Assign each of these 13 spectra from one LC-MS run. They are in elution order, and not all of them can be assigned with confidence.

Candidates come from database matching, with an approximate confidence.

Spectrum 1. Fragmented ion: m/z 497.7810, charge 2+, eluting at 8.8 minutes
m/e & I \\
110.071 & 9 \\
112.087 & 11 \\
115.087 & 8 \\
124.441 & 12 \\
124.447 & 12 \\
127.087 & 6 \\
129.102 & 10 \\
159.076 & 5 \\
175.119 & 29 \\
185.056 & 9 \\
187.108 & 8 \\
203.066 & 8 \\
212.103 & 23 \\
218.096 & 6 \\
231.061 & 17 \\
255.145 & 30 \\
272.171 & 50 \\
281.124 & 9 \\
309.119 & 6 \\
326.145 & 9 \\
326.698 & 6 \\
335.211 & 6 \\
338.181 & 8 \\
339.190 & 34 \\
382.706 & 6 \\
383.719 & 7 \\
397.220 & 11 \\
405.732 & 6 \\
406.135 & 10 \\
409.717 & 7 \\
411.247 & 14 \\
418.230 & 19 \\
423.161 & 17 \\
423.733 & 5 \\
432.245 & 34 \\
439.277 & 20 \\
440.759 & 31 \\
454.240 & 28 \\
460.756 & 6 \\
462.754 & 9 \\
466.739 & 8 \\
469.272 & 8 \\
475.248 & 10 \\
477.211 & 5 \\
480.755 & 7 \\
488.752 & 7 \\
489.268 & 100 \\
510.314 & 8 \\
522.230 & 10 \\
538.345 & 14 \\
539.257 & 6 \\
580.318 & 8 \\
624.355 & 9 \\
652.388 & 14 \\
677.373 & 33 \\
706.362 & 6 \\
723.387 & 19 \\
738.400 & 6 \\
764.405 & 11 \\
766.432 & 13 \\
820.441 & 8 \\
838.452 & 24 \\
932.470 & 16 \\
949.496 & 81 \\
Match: none found

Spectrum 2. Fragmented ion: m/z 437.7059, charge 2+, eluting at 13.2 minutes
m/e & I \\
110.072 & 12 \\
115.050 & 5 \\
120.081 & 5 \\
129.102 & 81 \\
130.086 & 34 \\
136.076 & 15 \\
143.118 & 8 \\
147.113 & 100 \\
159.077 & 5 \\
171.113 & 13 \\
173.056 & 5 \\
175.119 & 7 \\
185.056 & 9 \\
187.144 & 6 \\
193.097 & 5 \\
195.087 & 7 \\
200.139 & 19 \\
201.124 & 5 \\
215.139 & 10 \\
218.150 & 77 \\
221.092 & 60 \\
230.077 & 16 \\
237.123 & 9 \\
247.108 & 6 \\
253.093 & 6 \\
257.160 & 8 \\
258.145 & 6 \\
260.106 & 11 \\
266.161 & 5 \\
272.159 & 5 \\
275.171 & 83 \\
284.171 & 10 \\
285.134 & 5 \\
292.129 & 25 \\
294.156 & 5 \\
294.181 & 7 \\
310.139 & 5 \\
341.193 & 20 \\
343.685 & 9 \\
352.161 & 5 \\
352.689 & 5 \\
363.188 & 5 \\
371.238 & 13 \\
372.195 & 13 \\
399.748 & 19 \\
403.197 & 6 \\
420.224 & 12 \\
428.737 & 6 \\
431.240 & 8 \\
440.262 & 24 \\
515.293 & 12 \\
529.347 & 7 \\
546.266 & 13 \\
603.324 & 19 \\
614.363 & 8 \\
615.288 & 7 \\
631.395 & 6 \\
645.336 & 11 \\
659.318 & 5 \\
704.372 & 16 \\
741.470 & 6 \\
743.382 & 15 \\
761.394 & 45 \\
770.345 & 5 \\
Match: DNVDHFK
Confidence in the match: fairly high, 90%
Monoisotopic mass: 873.3981 Da
Explained intensity: 29%
Order not fixed by the main ion series: D1-N2
Identified fragments:
147.113: y1
294.181: y2
431.240: y3
546.266: y4
645.336: y5
230.077: b2
129.102: y1-H2O
130.086: y1-NH3
352.161: VDH internal
110.072: imm(H)
120.081: imm(F)

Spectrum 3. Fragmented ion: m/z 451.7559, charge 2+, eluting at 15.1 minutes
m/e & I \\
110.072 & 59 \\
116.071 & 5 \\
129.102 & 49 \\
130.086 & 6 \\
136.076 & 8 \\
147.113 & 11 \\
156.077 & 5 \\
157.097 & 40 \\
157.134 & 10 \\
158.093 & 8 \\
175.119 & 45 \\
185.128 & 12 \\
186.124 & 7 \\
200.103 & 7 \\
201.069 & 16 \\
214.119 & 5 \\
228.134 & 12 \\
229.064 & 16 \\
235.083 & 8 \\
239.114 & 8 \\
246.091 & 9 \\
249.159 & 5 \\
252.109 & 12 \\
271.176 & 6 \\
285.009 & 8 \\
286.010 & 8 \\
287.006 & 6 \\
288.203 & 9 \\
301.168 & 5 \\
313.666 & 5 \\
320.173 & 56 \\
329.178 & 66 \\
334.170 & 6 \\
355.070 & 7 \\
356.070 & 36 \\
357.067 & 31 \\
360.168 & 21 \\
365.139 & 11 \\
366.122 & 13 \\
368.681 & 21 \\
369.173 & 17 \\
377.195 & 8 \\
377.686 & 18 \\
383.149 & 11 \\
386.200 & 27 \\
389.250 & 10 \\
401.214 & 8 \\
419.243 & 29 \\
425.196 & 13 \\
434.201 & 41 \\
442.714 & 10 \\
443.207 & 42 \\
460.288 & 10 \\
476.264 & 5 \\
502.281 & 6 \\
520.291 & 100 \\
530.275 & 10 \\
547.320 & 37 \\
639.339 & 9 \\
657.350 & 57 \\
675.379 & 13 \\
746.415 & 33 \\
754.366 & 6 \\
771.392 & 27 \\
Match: unassigned

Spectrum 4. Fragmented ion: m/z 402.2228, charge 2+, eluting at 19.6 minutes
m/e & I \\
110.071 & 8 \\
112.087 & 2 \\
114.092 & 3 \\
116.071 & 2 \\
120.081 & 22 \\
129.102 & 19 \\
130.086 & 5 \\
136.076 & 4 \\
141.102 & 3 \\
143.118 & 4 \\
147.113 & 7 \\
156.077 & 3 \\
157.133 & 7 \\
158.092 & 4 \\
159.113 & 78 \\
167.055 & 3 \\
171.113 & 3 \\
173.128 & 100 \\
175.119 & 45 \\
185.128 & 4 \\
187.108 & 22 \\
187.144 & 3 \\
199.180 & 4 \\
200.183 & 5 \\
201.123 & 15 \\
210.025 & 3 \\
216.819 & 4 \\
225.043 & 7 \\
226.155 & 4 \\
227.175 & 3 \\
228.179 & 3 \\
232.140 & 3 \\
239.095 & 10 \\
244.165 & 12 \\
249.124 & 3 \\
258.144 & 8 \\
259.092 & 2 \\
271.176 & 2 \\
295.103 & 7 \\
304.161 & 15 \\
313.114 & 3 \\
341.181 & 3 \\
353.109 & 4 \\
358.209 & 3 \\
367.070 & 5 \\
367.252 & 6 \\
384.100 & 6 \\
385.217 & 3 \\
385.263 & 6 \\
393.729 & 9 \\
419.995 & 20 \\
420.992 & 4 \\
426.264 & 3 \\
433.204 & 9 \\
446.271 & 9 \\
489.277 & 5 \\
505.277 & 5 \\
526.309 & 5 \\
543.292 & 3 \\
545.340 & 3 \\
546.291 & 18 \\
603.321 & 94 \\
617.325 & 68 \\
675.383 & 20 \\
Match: SLGGGSGLR
Confidence in the match: low, 40%
Identified fragments:
175.119: y1
489.277: y5
603.321: y7
201.123: b2
258.144: b3
158.092: y1-NH3
271.176: y2-NH3
173.128: a2
112.087: imm(R-NH3)

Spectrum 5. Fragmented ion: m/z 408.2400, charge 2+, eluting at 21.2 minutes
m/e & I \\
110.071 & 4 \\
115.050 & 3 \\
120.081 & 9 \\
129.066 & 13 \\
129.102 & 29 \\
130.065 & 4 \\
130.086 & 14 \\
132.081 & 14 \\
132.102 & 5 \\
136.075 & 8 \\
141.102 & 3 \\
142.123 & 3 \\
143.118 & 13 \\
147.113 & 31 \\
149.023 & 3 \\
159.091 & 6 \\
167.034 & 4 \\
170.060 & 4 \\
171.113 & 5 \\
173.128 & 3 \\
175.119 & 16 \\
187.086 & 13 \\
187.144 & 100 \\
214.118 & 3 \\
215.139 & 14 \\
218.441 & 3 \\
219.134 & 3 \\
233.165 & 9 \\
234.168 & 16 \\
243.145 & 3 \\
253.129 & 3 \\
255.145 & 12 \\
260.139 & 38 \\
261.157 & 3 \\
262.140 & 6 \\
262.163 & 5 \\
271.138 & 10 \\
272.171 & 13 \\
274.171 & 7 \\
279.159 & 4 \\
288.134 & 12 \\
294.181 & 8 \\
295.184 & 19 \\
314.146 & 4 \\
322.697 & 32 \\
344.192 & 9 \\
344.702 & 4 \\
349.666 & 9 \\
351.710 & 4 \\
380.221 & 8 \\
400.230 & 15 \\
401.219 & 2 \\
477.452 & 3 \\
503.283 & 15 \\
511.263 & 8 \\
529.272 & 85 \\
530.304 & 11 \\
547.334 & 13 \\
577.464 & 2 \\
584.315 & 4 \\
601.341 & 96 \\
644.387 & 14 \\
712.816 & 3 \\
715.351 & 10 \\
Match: TIANQIR
Confidence in the match: very low, 25%
Identified fragments:
175.119: y1
530.304: y4
601.341: y5
215.139: b2
584.315: y5-NH3
187.144: a2
314.146: ANQ internal

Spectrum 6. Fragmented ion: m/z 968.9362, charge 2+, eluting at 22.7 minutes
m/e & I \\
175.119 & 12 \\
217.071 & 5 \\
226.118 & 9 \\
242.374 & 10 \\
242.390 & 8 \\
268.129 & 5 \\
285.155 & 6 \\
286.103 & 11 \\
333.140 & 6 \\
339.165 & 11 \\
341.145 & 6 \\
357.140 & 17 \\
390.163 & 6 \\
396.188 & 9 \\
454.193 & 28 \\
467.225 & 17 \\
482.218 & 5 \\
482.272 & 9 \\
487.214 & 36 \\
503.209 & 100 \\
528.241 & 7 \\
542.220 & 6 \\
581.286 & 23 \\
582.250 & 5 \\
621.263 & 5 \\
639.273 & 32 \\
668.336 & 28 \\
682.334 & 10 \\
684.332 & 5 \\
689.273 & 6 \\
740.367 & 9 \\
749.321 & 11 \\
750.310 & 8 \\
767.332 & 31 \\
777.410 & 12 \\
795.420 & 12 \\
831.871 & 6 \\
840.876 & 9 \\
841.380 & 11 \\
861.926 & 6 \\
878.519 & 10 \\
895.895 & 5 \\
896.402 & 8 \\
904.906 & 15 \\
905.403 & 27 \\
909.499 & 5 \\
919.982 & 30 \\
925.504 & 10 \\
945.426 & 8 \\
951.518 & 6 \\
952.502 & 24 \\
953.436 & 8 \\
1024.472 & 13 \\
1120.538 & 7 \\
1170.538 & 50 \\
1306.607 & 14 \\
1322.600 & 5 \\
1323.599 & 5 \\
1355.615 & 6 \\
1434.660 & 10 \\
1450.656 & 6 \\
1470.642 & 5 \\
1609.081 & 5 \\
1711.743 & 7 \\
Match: not identified

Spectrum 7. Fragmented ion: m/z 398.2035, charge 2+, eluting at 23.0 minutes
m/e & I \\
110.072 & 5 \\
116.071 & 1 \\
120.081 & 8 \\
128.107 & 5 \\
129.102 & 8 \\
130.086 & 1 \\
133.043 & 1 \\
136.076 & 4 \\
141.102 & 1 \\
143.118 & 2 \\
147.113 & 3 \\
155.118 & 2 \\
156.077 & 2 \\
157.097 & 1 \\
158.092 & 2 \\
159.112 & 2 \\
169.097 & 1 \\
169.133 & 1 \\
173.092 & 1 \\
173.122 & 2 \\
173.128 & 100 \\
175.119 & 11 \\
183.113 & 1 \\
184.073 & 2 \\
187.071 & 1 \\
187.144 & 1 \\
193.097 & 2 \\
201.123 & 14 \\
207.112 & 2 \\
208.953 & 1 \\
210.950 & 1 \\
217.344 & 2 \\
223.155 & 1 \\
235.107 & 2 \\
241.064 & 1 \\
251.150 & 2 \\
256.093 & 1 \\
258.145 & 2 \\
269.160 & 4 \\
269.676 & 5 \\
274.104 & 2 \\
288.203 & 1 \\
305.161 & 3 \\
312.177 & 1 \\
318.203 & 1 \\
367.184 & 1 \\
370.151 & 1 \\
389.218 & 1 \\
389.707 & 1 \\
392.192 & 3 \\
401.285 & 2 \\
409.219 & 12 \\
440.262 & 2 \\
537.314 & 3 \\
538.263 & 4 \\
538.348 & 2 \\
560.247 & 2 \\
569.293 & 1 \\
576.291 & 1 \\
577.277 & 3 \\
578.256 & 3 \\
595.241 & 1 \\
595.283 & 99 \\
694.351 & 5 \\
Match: TVGESFR
Confidence in the match: medium, 80%
Identified fragments:
175.119: y1
409.219: y3
538.263: y4
595.283: y5
694.351: y6
201.123: b2
258.145: b3
158.092: y1-NH3
305.161: y2-NH3
392.192: y3-NH3
577.277: y5-H2O
578.256: y5-NH3
183.113: b2-H2O
173.128: a2
129.102: VG-CO internal
157.097: VG internal
187.071: GE internal
207.112: SF-CO internal
235.107: SF internal
256.093: GES-H2O internal
274.104: GES internal
120.081: imm(F)

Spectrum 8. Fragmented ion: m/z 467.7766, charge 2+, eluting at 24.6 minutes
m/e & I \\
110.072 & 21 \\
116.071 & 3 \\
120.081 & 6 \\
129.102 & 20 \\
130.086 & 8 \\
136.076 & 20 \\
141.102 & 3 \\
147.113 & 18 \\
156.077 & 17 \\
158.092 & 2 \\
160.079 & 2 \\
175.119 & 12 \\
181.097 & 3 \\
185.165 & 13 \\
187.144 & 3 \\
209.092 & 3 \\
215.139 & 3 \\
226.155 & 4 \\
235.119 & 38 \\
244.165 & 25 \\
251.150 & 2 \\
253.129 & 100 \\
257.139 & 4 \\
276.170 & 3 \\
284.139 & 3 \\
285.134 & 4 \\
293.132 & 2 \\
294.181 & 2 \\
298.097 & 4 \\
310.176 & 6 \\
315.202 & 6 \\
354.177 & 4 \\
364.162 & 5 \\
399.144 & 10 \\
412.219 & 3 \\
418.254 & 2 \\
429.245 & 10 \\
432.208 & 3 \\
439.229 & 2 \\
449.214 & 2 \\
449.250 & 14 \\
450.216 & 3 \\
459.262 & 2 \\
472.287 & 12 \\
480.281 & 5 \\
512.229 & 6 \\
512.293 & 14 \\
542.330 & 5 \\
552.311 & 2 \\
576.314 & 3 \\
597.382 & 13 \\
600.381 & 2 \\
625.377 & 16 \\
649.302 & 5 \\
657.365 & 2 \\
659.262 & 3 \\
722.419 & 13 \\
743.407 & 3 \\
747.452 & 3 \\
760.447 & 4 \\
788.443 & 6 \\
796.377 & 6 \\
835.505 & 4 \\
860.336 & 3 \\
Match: RALGNIYK
Confidence in the match: low, 50%
Identified fragments:
147.113: y1
310.176: y2
512.293: b5
625.377: b6
788.443: b7
129.102: y1-H2O
130.086: y1-NH3
597.382: a6
760.447: a7
459.262: precursor-NH3 2+
136.076: imm(Y)
Probably mixed in: TC[+57.0215]HLM[+15.9949]SNINAPK (3+), giving y2 244.165, y3 315.202, b3 399.144, y4 429.245, b4 512.229, y5 542.330, b5 659.262, y7 743.407, b7 860.336

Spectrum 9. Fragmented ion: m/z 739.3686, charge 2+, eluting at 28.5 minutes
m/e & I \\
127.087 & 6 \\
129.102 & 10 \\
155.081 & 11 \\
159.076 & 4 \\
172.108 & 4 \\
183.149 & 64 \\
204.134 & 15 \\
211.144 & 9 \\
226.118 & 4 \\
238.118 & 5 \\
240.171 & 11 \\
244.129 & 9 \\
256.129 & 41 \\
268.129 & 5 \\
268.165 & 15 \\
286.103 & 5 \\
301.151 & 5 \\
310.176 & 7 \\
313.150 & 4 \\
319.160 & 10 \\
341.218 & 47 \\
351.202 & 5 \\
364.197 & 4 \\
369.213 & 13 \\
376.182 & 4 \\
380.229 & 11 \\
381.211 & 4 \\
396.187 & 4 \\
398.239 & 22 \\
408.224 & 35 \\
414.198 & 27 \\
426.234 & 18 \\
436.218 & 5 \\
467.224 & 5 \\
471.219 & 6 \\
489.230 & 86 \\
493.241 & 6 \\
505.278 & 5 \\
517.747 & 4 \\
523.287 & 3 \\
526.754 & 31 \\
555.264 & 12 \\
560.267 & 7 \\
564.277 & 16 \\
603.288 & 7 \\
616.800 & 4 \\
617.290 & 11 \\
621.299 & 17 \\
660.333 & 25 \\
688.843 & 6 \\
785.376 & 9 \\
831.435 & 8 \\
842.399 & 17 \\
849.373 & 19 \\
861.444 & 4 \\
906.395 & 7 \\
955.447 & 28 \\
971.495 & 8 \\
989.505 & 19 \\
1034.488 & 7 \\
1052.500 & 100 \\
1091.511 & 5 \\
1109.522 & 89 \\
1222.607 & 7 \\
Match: unknown

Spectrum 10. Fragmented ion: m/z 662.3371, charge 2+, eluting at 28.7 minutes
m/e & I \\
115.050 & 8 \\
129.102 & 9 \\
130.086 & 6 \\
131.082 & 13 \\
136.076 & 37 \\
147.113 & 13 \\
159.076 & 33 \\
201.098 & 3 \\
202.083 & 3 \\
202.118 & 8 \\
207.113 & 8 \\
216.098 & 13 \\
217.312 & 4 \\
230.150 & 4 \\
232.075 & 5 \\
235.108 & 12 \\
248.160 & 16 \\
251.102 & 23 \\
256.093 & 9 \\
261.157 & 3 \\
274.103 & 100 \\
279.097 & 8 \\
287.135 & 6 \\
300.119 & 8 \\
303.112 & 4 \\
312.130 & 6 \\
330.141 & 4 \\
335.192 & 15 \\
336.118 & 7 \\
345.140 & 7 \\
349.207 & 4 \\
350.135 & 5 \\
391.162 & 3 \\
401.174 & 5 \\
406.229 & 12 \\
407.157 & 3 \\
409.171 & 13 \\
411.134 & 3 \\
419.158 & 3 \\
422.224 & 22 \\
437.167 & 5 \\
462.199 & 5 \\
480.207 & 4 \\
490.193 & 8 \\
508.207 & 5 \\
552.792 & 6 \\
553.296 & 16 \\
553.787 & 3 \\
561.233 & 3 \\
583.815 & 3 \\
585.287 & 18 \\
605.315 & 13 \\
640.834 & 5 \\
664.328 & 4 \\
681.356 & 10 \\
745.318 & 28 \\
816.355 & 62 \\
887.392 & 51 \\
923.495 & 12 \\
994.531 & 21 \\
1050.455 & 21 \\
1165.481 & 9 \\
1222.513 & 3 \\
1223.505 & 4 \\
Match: no confident match
A peptide near this m/z would explain some peaks: TGDYAAC[+57.0215]YSSTK (2+), giving y1 147.113, b2 159.076, y2 248.160, b3 274.103, y3 335.192, y4 422.224, b4 437.167, b5 508.207, y5 585.287, y6 745.318, y7 816.355, y8 887.392, y9 1050.455, y10 1165.481

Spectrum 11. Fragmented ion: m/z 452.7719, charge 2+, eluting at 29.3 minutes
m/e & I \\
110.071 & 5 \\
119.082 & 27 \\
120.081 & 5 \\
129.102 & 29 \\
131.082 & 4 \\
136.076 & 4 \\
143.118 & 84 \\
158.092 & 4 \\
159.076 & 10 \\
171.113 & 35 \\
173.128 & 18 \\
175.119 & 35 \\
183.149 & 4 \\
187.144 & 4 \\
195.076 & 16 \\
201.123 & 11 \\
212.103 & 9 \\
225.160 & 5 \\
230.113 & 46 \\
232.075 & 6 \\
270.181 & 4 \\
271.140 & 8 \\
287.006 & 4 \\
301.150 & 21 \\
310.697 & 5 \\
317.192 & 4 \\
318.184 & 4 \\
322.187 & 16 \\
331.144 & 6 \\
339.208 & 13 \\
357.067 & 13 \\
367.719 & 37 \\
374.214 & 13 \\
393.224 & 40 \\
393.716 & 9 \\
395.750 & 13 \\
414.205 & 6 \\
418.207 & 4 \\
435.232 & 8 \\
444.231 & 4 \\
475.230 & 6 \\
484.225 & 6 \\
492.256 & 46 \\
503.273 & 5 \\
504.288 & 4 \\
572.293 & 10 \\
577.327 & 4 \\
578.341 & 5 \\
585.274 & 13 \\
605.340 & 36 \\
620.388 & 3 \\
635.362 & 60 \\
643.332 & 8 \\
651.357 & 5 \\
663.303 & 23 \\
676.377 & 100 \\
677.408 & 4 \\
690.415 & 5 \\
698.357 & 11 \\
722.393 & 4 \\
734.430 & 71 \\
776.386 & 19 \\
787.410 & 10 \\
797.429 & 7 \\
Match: GIVK[+114.0429]AFR
Confidence in the match: medium, 75%
Identified fragments:
175.119: y1
322.187: y2
393.224: y3
635.362: y4
318.184: y4 2+
734.430: y5
367.719: y5 2+
171.113: b2
270.181: b3
158.092: y1-NH3
143.118: a2
120.081: imm(F)

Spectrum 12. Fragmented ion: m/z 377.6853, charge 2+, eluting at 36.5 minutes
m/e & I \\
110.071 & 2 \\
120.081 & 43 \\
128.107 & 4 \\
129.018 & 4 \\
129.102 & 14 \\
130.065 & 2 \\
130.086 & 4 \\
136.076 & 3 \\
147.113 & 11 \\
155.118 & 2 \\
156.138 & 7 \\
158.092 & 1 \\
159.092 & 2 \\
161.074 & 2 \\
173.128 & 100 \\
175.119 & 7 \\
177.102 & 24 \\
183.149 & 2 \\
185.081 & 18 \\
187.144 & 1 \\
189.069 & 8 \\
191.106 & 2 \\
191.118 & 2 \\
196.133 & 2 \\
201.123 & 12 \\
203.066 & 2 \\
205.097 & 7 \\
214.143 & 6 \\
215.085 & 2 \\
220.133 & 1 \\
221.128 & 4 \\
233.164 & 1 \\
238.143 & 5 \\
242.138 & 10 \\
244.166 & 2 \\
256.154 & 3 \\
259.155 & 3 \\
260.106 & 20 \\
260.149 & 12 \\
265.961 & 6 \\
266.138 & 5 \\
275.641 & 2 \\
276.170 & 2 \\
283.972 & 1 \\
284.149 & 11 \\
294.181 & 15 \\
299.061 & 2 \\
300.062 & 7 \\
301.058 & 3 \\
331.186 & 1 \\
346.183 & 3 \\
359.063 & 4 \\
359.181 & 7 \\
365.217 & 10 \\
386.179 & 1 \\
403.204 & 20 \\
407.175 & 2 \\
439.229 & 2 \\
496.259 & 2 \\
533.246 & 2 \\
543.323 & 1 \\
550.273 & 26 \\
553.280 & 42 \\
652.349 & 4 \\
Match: GFFGGNR
Confidence in the match: low, 40%
Identified fragments:
175.119: y1
346.183: y3
403.204: y4
550.273: y5
275.641: y5 2+
205.097: b2
158.092: y1-NH3
386.179: y4-NH3
533.246: y5-NH3
177.102: a2
120.081: imm(F)
Probably mixed in: TVGMAFK (2+), giving y1 147.113, b2 201.123, y2 294.181, y3 365.217, y4 496.259, y5 553.280, y6 652.349

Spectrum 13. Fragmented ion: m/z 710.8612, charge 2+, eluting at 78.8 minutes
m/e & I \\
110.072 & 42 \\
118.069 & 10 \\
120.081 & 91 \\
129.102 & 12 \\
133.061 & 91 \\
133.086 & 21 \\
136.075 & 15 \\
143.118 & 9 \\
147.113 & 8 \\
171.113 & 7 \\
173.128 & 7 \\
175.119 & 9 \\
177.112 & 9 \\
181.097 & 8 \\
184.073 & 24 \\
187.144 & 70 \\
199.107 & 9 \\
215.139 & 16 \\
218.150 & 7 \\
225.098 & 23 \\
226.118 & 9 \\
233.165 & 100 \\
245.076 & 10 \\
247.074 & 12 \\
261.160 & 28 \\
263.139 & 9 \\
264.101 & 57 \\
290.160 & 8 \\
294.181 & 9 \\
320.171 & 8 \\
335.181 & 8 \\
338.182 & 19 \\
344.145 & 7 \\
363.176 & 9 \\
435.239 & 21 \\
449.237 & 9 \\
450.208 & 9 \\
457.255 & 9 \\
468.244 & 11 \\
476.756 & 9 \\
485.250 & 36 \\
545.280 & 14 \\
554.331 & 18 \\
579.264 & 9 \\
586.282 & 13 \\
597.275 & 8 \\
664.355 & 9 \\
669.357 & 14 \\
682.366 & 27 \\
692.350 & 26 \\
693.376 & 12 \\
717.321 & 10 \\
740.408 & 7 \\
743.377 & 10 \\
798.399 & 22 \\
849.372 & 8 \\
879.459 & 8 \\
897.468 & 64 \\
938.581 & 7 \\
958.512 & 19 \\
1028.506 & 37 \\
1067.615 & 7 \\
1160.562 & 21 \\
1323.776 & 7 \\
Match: no peptide assigned

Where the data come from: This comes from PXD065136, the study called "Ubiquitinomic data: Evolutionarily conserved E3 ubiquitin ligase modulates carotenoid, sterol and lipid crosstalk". Derived from Phaffia rhodozyma. Sample conditions: strain: CBS 6938; material: cells; time: 12 h culture; extract: K-ε-GG ubiquitin remnant peptide enrichment. The proteins underwent trypsin digestion. Measured on Q Exactive HF-X (HCD).